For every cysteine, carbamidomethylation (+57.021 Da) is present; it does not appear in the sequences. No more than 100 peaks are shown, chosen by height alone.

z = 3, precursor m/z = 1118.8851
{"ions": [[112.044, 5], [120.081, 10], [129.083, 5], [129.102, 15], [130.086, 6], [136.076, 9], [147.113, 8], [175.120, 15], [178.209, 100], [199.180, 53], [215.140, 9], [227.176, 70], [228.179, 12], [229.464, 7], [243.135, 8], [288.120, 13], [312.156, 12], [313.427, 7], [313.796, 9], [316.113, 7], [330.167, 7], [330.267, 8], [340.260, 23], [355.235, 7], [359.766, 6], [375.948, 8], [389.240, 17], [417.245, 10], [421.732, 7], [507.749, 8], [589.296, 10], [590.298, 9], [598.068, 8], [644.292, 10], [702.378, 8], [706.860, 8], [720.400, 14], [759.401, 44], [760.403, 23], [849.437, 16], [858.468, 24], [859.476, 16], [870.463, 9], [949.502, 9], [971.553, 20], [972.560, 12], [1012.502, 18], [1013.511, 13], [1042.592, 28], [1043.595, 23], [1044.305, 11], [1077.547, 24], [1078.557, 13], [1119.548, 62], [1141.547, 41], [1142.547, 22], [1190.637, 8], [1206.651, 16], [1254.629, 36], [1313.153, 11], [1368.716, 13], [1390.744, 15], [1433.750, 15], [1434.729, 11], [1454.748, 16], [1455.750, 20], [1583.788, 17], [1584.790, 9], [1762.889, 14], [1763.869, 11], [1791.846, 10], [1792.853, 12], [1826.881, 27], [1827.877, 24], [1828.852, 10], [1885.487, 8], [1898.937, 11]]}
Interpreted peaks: no ion series assigned
ID: unassigned
Observed mass: 3353.633 Da

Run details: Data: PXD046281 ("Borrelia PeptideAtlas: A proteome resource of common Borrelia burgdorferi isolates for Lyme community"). organism=Borreliella burgdorferi. The sample: run type: fraction series; strain: B31-5A4; extract: total proteome, high pH reversed-phase fractionation; fraction: fraction 1.